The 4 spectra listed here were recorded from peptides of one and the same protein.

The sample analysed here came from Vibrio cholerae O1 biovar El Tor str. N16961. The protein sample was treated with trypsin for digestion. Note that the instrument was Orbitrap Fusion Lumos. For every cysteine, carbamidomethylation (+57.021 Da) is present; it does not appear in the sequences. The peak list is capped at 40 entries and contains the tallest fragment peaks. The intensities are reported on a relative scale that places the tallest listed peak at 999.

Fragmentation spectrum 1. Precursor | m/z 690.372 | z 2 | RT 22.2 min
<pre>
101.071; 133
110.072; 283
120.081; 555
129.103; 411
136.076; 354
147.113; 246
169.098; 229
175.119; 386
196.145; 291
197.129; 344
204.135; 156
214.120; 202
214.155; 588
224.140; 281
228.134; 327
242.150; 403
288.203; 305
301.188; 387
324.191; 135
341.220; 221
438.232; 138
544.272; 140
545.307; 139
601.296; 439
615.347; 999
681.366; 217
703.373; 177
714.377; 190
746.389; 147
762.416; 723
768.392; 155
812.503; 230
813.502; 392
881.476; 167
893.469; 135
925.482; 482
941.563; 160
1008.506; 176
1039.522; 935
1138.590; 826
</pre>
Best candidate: QLVNYFPTELR
Confidence: almost certain
Could also be: none
Peaks accounted for:
y1	175.119
y2	288.203
y5	615.347
y6	762.416
y7	925.482
y8	1039.522
y9	1138.590
b2	242.150
b3	341.220
b2-H2O	224.140
b3-NH3	324.191
b4-NH3	438.232
b5-NH3	601.296
a1	101.071
a2	214.155
prec-H2O²⁺	681.366
int. VN	214.120
Imm-F	120.081
Imm-Y	136.076
Likely also present: KPELDGQLVADSIASQLER, charge 3, m/z 690.37; its peaks: y4 545.307, y6 703.373, b7 768.392, b8 881.476

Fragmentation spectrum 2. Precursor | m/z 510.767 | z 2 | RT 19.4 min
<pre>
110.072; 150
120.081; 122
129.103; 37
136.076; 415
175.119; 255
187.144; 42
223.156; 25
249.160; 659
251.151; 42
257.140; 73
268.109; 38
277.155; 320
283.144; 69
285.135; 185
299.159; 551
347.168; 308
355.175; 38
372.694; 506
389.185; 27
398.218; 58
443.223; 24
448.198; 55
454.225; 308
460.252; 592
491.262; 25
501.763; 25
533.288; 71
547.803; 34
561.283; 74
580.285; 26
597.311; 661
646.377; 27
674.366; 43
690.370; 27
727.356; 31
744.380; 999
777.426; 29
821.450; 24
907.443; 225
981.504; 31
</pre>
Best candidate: LYFHLGDR
Confidence: almost certain
Could also be: none
Peaks accounted for:
y1	175.119
y3	347.168
y4	460.252
y5	597.311
y5²⁺	299.159
y6	744.380
y6²⁺	372.694
y7	907.443
y7²⁺	454.225
b2	277.155
b4	561.283
b5	674.366
y4-NH3	443.223
y5-NH3	580.285
y6-NH3	727.356
a2	249.160
a4	533.288
prec-H2O²⁺	501.763
int. HL-CO	223.156
int. HL	251.151
int. FH-CO	257.140
int. FH	285.135
int. FHL	398.218
int. YFH	448.198
Imm-H	110.072
Imm-F	120.081
Imm-Y	136.076

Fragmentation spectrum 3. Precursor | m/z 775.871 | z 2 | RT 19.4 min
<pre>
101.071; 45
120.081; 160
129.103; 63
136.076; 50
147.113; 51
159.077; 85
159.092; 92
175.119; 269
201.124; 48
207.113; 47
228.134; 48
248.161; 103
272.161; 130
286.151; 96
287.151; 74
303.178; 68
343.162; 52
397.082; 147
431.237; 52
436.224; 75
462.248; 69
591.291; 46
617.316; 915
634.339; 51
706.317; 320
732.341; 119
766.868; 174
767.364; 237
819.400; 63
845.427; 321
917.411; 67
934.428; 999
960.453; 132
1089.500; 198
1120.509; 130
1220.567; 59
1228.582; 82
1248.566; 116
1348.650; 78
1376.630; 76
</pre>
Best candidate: ASFREDLDWQQR
Confidence: almost certain
Could also be: none
Peaks accounted for:
y1	175.119
y2	303.178
y3	431.237
y4	617.316
y5	732.341
y6	845.427
y7	960.453
y8	1089.500
b2	159.077
b4	462.248
b5	591.291
b6	706.317
b7	819.400
b8	934.428
b9	1120.509
b10	1248.566
b11	1376.630
y2-NH3	286.151
y9-NH3	1228.582
a10	1220.567
prec-H2O²⁺	766.868
prec-NH3²⁺	767.364
Imm-Q	101.071
Imm-F	120.081
Imm-W	159.092

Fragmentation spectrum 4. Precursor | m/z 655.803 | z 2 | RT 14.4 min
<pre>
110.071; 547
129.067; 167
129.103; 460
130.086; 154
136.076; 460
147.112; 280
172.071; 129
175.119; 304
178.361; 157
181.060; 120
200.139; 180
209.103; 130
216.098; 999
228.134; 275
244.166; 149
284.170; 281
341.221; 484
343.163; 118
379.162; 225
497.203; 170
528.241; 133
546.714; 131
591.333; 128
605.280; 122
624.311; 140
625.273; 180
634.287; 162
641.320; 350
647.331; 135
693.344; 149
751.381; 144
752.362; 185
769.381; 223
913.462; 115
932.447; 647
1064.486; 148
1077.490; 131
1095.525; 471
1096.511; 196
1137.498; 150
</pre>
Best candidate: TNYYQLDEHK
Confidence: almost certain
Could also be: none
Peaks accounted for:
y1	147.112
y2	284.170
y4	528.241
y5	641.320
y6	769.381
y7	932.447
y8	1095.525
y9²⁺	605.280
b2	216.098
b3	379.162
y1-H2O	129.103
y1-NH3	130.086
y6-H2O	751.381
y6-NH3	752.362
y8-H2O	1077.490
Imm-H	110.071
Imm-Y	136.076

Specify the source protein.
Uncharacterized protein (VC_1492, Q9KRZ1).